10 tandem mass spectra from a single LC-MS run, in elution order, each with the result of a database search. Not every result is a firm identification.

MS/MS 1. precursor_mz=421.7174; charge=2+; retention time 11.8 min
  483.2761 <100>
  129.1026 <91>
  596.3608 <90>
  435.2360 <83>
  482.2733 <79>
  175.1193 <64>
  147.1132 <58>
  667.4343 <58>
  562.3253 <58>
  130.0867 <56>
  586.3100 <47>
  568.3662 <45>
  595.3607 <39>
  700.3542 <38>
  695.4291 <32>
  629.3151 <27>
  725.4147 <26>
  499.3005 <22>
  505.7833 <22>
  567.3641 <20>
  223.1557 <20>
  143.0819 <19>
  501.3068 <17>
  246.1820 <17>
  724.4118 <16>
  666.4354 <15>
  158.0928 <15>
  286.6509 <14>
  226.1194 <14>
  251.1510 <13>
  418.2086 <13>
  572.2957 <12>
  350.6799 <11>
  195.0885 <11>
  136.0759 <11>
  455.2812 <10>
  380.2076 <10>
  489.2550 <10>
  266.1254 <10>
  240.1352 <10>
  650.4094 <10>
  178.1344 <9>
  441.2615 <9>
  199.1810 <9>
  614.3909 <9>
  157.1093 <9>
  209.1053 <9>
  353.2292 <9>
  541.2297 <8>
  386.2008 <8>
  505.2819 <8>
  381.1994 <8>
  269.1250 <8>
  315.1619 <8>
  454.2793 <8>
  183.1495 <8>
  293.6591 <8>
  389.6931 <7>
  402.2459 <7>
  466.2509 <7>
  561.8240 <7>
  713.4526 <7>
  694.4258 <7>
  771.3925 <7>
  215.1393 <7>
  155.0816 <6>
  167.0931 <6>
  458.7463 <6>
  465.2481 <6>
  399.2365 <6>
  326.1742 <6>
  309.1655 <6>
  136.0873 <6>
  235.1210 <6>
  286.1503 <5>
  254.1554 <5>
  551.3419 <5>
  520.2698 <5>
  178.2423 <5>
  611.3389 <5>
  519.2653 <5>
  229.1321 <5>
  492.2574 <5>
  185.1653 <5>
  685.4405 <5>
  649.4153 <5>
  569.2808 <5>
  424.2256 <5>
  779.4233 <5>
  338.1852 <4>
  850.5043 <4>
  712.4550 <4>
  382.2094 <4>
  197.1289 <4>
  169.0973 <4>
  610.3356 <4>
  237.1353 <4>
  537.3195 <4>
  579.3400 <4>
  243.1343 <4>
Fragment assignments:
435.2360 y3
175.1193 y1
700.3542 y6
629.3151 y5
143.0819 b2
158.0928 y1-NH3
286.6509 y4^2
418.2086 y3-NH3
572.2957 y4
350.6799 y6^2
136.0759 Y immonium
157.1093 y1-H2O
386.2008 y7^2
315.1619 y5^2
771.3925 y7
338.1852 y2
Peptide call: AAAGHPYR
Assignment confidence: confident, 99%
Alternatives: n/a
Modifications: none; Calculated mass: 841.4195 Da; Precursor mass error: +0.9 ppm; Measured neutral mass: 841.420 Da

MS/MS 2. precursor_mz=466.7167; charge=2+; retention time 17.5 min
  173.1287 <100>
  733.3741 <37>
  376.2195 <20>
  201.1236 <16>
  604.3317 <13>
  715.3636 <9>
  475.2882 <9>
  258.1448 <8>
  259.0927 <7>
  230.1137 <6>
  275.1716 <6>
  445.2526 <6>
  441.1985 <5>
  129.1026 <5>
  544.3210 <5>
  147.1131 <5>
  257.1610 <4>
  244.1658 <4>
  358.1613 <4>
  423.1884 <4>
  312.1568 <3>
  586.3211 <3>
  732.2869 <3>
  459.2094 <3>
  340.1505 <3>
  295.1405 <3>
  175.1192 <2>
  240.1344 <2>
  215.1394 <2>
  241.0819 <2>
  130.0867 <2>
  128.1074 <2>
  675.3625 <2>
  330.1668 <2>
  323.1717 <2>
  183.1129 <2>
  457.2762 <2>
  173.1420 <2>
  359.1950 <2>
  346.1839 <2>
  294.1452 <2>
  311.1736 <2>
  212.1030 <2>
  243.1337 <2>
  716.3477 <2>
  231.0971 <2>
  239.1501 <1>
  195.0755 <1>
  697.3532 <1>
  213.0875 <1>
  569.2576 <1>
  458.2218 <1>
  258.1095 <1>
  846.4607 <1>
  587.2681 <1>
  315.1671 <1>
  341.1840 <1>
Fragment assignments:
173.1287 a2
201.1236 b2
129.1026 y1-H2O
147.1131 y1
244.1658 y2
358.1613 IED internal
312.1568 b3-H2O
340.1505 IED-H2O internal
130.0867 y1-NH3
330.1668 b3
183.1129 b2-H2O
Peptide call: SIEDDEPK
Assignment confidence: doubtful, 25%
Alternatives: n/a
Measured neutral mass: 931.419 Da

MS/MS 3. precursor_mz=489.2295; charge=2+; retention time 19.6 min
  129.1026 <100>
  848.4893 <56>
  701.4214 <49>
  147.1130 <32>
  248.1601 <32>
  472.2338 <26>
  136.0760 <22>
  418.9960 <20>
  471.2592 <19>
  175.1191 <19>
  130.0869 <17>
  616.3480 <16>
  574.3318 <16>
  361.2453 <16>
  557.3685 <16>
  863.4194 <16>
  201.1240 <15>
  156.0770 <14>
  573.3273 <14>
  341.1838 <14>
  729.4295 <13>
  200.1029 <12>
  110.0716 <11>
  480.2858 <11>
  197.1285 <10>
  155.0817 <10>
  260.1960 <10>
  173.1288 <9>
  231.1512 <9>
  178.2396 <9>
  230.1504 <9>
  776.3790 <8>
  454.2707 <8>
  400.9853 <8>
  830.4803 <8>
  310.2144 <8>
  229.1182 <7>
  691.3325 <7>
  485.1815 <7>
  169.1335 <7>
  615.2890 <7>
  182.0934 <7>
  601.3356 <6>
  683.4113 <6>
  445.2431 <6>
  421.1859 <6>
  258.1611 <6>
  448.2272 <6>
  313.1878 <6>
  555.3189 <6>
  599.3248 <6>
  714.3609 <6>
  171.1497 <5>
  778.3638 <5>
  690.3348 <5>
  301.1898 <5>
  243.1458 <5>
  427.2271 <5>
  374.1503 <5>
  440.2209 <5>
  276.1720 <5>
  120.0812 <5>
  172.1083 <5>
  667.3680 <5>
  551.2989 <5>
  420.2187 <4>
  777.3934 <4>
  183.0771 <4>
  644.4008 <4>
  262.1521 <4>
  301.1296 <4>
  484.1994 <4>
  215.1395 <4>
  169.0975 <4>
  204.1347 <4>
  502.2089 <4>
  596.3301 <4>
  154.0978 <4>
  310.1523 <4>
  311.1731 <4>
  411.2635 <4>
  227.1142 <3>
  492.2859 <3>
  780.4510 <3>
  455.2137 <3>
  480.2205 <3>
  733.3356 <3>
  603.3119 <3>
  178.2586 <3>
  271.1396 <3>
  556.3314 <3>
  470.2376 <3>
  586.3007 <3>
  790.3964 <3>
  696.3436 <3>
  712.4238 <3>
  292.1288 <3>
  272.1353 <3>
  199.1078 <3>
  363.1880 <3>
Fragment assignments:
136.0760 Y immonium
156.0770 y1
200.1029 b2
110.0716 H immonium
485.1815 y4-NH3
615.2890 y5
182.0934 b2-H2O
714.3609 y6-CH4SO
778.3638 y6
374.1503 y3
172.1083 a2
551.2989 y5-CH4SO
183.0771 b2-NH3
484.1994 y4-H2O
502.2089 y4
310.1523 y3-CH4SO
227.1142 y2
480.2205 precursor-H2O^2
733.3356 b6-H2O
586.3007 b5-H2O
Peptide call: QAYLQM[Oxidation]AH
Assignment confidence: fairly confident, 90%
Alternatives: n/a
Modifications: oxidation on M6; Calculated mass: 976.4437 Da; Precursor mass error: +0.8 ppm; Measured neutral mass: 976.444 Da

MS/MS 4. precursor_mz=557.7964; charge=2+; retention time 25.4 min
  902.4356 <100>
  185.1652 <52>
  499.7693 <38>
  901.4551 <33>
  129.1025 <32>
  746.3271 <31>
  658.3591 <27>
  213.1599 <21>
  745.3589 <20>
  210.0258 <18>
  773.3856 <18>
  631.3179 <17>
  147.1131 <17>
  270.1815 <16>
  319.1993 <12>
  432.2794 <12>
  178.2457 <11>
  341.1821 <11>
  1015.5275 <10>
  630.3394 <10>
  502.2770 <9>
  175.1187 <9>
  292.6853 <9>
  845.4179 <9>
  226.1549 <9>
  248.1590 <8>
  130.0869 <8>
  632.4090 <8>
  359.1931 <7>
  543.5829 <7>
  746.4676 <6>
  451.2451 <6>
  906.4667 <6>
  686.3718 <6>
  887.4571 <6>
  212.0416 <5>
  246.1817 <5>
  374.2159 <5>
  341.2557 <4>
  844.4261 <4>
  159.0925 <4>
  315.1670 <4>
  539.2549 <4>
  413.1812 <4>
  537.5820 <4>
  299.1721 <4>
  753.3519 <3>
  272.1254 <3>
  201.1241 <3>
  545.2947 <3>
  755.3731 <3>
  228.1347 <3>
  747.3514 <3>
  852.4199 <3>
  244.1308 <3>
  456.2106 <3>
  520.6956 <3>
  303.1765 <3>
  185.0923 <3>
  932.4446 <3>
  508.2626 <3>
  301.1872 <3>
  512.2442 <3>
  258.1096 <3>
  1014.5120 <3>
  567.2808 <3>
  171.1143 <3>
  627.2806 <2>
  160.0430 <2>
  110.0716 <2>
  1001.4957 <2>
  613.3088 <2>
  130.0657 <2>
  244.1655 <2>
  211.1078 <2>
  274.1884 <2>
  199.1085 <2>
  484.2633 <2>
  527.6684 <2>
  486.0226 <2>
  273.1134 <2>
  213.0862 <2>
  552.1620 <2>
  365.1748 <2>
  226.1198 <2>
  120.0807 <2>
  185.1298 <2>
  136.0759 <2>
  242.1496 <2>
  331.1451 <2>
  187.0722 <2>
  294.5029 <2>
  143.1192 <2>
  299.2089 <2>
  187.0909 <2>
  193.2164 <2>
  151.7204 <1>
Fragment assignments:
902.4356 y8
185.1652 a2
213.1599 b2
631.3179 y5
270.1815 b3
1015.5275 y9
502.2770 y4
175.1187 y1
845.4179 y7
374.2159 y3
272.1254 GVD internal
303.1765 y2
508.2626 y9^2
484.2633 y4-H2O
Peptide call: VLGVDQ[Deamidated]QAQR
Assignment confidence: leaning, 65%
Alternatives: n/a
Measured neutral mass: 1113.578 Da

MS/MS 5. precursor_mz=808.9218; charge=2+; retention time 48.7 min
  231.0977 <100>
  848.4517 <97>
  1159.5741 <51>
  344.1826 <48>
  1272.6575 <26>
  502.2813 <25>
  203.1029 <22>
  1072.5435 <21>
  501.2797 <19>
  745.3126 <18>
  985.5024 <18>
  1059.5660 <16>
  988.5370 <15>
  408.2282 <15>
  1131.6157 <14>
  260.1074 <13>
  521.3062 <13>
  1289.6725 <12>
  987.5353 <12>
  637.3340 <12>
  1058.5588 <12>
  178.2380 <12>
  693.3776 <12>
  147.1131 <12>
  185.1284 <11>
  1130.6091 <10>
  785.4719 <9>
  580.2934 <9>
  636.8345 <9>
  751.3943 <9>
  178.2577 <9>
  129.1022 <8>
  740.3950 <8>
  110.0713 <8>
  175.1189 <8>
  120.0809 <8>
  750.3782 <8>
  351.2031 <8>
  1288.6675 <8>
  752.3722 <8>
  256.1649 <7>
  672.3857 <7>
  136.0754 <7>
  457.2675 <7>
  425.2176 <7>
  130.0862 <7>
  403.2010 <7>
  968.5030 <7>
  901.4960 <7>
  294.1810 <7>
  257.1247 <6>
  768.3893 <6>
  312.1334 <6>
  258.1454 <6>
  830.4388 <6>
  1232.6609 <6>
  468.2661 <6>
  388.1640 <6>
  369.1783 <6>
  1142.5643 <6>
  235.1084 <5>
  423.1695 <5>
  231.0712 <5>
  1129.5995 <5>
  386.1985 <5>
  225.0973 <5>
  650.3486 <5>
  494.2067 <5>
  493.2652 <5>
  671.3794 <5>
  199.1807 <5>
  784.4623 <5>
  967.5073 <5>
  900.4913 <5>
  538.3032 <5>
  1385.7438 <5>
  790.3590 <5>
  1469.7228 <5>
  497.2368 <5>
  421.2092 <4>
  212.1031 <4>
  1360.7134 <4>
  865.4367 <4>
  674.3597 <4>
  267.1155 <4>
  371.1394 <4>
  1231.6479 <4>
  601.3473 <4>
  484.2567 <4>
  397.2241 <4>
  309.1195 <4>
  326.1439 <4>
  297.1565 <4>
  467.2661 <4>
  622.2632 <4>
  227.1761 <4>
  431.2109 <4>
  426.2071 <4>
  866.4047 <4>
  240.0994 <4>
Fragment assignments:
231.0977 b2
848.4517 y8
1159.5741 y11
344.1826 b3
1272.6575 y12
203.1029 a2
1072.5435 y10
985.5024 y9
408.2282 y4
521.3062 y5
637.3340 y12^2 isotope
693.3776 y13^2
147.1131 y1
580.2934 y11^2
636.8345 y12^2
751.3943 y7
129.1022 y1-H2O
740.3950 a7
110.0713 H immonium
120.0809 F immonium
750.3782 b7-H2O
351.2031 y3
457.2675 b4
425.2176 ISSH internal
130.0862 y1-NH3
968.5030 y9-H2O isotope
294.1810 y2
768.3893 b7
312.1334 SSH internal
830.4388 y8-H2O
225.0973 SH internal
650.3486 y6
493.2652 y9^2
199.1807 II-CO internal
967.5073 y9-H2O
1385.7438 y13
1469.7228 b14
865.4367 b8
484.2567 y9-H2O^2
227.1761 II internal
Peptide call: TEIISSHPTELGGFK at M+1
Assignment confidence: confident, 99%
Alternatives: n/a
Modifications: none; Calculated mass: 1614.8253 Da; Measured neutral mass: 1615.829 Da (M+1 peak)

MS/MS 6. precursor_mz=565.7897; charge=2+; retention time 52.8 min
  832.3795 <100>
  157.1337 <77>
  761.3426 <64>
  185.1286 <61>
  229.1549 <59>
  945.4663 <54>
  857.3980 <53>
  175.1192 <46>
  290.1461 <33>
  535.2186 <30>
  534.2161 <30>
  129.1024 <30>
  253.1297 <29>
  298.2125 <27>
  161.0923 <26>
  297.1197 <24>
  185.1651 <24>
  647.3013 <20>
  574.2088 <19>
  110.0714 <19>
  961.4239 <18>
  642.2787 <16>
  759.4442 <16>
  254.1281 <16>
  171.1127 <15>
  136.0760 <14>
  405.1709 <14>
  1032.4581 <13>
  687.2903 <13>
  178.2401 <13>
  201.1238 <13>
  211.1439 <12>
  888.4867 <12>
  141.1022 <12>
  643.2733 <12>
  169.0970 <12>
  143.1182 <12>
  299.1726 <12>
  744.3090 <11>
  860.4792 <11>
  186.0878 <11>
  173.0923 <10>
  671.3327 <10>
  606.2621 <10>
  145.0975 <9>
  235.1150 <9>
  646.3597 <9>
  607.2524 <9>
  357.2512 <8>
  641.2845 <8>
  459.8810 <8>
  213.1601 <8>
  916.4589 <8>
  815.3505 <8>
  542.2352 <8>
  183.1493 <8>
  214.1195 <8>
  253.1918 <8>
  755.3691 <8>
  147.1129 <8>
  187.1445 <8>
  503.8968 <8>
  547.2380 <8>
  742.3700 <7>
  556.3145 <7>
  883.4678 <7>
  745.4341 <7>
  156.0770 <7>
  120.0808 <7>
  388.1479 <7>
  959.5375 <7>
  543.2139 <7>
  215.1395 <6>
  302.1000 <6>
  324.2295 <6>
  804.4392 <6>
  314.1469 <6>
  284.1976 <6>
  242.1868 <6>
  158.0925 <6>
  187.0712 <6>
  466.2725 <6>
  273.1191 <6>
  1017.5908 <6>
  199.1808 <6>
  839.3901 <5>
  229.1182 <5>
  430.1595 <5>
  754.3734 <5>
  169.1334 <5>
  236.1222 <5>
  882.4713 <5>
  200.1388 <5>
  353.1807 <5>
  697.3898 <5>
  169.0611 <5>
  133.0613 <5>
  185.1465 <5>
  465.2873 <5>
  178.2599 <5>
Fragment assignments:
857.3980 b9
161.0923 y2
171.1127 b2
143.1182 a2
671.3327 b7
742.3700 b8
556.3145 b6
284.1976 b3
839.3901 b9-H2O
Peptide call: VAISGQDADLAA
Assignment confidence: fairly confident, 85%
Alternatives: n/a
Modifications: none; Calculated mass: 1129.5615 Da; Precursor mass error: +2.9 ppm; Measured neutral mass: 1129.565 Da

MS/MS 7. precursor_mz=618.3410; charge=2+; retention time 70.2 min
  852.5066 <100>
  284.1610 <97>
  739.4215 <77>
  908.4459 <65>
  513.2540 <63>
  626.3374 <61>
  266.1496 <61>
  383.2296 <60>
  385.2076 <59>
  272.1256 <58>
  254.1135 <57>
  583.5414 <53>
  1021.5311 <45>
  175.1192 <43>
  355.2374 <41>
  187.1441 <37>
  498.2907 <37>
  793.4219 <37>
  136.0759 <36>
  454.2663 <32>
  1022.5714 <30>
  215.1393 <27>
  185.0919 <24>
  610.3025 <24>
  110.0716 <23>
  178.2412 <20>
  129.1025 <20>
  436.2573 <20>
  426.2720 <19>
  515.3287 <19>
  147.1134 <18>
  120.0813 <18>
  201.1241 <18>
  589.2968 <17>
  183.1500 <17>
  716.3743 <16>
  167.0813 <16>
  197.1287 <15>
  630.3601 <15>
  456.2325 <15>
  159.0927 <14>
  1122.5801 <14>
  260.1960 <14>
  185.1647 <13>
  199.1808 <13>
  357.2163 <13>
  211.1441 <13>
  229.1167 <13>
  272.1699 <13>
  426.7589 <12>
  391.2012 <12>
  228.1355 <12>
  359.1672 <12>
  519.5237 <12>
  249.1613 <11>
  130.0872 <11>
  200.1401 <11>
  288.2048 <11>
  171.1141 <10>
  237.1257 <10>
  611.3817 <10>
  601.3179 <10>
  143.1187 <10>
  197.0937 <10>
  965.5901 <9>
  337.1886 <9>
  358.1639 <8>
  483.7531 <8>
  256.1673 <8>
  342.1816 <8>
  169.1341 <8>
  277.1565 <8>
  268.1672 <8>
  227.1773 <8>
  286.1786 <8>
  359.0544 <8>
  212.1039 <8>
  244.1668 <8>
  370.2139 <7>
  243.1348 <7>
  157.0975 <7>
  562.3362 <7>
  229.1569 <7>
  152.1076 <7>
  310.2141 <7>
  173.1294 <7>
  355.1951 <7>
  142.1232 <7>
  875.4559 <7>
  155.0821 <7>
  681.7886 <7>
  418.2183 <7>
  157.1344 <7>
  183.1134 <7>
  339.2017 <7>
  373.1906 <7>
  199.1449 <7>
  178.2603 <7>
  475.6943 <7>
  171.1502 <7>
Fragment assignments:
908.4459 y7
1021.5311 y8
175.1192 y1
187.1441 a2
793.4219 y6
136.0759 Y immonium
215.1393 b2
515.3287 y4
197.1287 b2-H2O
630.3601 y5
1122.5801 y9
288.2048 y2
310.2141 b3-H2O
Peptide call: LTIDYDQVIR
Assignment confidence: fairly confident, 90%
Alternatives: n/a
Modifications: none; Calculated mass: 1234.6558 Da; Precursor mass error: +9.5 ppm; Measured neutral mass: 1234.667 Da

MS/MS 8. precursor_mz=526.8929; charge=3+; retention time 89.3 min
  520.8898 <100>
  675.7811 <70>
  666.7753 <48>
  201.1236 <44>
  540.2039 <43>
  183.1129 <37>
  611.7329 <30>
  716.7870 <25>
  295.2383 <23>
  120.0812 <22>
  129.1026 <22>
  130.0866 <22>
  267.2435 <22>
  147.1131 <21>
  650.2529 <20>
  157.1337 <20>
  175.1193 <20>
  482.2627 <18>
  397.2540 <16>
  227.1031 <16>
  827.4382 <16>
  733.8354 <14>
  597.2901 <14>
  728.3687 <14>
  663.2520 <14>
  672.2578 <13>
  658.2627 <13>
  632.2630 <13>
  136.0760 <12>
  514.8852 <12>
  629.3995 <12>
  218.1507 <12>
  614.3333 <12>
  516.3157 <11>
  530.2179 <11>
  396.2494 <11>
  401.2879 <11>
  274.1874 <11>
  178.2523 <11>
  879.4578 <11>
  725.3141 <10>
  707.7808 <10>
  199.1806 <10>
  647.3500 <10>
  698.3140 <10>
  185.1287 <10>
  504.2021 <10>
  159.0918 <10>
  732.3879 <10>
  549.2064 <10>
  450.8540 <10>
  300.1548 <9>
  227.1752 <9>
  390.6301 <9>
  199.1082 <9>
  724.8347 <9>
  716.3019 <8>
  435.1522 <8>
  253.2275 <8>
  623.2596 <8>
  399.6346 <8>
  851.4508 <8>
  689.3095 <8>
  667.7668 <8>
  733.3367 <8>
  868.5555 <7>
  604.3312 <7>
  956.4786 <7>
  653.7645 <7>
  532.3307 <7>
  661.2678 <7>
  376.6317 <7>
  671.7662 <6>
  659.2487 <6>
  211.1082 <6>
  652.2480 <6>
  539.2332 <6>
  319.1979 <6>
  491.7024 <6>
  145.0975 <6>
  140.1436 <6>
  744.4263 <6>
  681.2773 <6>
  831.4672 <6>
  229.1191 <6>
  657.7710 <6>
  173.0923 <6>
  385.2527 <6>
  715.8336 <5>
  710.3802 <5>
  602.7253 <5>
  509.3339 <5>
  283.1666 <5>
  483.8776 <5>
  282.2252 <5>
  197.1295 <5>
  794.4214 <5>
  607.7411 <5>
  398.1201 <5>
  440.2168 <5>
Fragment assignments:
520.8898 precursor-H2O^3
675.7811 y11^2
666.7753 y11-H2O^2
201.1236 a2
129.1026 y1-H2O
130.0866 y1-NH3
147.1131 y1
482.2627 y4
597.2901 y5
632.2630 y10^2
136.0760 Y immonium
218.1507 y2
530.2179 y9-H2O^2
725.3141 y12^2
159.0918 W immonium
450.8540 y11^3
300.1548 ALD internal
623.2596 y10-H2O^2
211.1082 b2-H2O
539.2332 y9^2
319.1979 y3
229.1191 b2
710.3802 y6
483.8776 y12^3
Peptide call: EVSWEEALDYTAK with a calcium ion in place of two protons (+37.947 Da) (unlocalised)
Assignment confidence: fairly confident, 90%
Alternatives: n/a
Measured neutral mass: 1577.657 Da

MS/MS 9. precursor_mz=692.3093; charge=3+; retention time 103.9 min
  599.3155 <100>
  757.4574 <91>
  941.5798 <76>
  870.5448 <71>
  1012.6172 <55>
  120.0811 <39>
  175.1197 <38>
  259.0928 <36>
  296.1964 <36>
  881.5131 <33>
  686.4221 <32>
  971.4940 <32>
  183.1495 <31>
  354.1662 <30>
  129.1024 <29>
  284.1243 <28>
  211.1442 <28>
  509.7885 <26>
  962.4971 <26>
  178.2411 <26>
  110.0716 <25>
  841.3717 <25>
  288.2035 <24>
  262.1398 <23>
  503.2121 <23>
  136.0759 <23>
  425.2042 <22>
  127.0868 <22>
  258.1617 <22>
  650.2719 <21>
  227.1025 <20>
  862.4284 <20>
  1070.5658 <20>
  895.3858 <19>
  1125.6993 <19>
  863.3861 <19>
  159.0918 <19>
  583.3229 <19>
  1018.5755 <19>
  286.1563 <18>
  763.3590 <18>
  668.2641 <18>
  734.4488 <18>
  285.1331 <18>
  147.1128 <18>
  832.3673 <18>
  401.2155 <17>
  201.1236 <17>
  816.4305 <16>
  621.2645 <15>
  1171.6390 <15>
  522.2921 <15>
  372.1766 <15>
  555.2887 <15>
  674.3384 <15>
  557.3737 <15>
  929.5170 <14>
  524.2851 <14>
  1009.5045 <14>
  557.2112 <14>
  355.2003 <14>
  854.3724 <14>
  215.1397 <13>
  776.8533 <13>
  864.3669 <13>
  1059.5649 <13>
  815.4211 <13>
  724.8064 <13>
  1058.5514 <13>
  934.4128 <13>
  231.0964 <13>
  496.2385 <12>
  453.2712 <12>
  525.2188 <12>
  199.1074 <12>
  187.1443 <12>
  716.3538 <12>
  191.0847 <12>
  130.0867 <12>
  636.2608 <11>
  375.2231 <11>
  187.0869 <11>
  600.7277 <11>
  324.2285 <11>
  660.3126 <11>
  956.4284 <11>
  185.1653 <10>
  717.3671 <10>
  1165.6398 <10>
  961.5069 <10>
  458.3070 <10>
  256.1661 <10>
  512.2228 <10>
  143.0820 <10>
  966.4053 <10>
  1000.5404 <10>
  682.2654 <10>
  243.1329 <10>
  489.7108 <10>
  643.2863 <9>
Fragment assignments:
599.3155 y5
175.1197 y1
962.4971 y8
136.0759 Y immonium
258.1617 a2
895.3858 y15^2
863.3861 y15-CH4SO^2
159.0918 W immonium
286.1563 b2
401.2155 y3
643.2863 y11^2
Peptide call: VWELM[Oxidation]DAVDSYIPTPER with a calcium ion in place of two protons (+37.947 Da); the site is not settled
Assignment confidence: tentative, 40%
Alternatives: n/a
Measured neutral mass: 2073.906 Da

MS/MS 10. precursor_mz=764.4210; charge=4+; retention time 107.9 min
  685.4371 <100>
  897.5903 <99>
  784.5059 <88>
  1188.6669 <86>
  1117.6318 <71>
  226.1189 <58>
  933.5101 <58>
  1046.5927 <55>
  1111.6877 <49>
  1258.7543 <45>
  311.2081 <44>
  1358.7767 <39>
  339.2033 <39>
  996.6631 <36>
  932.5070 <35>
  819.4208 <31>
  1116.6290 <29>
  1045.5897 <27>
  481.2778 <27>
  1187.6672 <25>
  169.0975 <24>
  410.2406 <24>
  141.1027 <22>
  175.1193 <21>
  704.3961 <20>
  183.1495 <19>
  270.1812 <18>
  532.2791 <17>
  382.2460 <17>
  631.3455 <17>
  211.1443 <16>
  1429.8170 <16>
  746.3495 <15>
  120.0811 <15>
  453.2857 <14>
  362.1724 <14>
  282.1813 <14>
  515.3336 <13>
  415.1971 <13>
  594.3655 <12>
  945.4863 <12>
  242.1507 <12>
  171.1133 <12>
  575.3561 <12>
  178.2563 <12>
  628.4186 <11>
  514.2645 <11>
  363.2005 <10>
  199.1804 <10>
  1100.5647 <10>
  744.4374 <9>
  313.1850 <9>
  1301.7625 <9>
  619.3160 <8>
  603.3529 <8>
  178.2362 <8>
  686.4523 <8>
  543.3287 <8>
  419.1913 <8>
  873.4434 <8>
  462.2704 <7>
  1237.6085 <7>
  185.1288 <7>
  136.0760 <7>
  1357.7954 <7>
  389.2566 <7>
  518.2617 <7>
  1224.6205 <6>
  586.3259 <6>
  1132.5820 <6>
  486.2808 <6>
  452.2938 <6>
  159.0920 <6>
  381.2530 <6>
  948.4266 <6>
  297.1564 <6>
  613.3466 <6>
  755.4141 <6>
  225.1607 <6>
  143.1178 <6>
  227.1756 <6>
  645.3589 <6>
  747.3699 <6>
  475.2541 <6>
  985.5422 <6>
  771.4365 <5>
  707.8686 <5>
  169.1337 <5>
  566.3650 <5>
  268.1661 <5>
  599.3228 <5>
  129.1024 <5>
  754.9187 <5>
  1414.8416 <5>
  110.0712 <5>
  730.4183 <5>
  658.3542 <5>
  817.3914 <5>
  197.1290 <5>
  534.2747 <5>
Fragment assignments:
175.1193 y1
945.4863 y17^2
199.1804 a2
1100.5647 y10
1301.7625 b12
619.3160 y11^2
543.3287 y5
1237.6085 y11
227.1756 b2
985.5422 y9
771.4365 y7
110.0712 H immonium
658.3542 y6
Peptide call: ILPLAVALEMIHMATLVHDDVIDASPIR at M+1
Assignment confidence: fairly confident, 90%
Alternatives: n/a
Modifications: none; Calculated mass: 3052.6453 Da; Measured neutral mass: 3053.655 Da (M+1 peak)

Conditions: This one is from Moorella thermoacetica ATCC 39073. Sample details: strain: ATCC 39073. Enzyme: trypsin. Instrument and fragmentation method: Orbitrap Fusion Lumos, HCD.